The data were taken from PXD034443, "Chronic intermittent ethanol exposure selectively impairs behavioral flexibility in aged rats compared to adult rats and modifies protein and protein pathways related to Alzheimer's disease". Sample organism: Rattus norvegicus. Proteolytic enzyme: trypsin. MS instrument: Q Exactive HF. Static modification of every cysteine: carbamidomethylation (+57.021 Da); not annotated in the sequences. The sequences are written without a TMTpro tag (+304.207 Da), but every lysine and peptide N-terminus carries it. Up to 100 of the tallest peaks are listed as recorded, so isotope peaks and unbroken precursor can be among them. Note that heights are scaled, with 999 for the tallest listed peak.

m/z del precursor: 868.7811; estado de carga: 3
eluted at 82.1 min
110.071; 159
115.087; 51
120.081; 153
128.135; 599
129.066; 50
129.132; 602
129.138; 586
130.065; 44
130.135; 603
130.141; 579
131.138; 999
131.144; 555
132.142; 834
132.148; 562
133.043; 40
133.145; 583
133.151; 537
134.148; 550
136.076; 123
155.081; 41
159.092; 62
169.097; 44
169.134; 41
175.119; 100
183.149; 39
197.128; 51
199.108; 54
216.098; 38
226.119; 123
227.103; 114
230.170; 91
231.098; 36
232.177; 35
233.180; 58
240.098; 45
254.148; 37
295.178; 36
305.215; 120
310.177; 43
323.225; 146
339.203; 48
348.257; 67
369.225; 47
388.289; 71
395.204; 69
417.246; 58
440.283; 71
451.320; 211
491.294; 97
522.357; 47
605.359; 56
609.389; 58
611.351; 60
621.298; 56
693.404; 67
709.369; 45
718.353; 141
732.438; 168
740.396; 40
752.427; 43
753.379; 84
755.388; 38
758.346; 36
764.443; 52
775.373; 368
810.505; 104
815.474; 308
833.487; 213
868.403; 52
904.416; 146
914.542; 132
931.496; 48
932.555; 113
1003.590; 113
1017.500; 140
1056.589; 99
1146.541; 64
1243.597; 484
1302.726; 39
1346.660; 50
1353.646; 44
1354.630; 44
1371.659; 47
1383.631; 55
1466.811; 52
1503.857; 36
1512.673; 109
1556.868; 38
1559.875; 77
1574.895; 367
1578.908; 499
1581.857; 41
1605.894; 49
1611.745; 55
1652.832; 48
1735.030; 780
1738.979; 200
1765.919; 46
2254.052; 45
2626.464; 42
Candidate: WQLTVATEQPELEGPPEGYR, 99%
Modifications: only the fixed ones; Explained intensity: 66%; Precursor neutral mass: 2603.321 Da
Ion assignments:
m/z 131.138: tag reporter
m/z 132.142: tag reporter
m/z 130.135: tag reporter
m/z 129.132: tag reporter
m/z 128.135: tag reporter
m/z 129.138: tag reporter
m/z 133.145: tag reporter
m/z 130.141: tag reporter
m/z 132.148: tag reporter
m/z 131.144: tag reporter
m/z 134.148: tag reporter
m/z 133.151: tag reporter
m/z 1243.597: y11
m/z 775.373: y7
m/z 815.474: b4-H2O
m/z 833.487: b4
m/z 732.438: b3
m/z 904.416: y8
m/z 718.353: y6
m/z 1017.500: y9
m/z 914.542: b5-H2O
m/z 136.076: imm Y
m/z 305.215: cleaved tag
m/z 1003.590: b6
m/z 932.555: b5
m/z 175.119: y1
m/z 491.294: b1
m/z 395.204: y3
m/z 1146.541: y10
m/z 159.092: imm W
m/z 621.298: y5
m/z 1371.659: y12
m/z 1353.646: y12-H2O
m/z 1354.630: y12-NH3
m/z 758.346: y7-NH3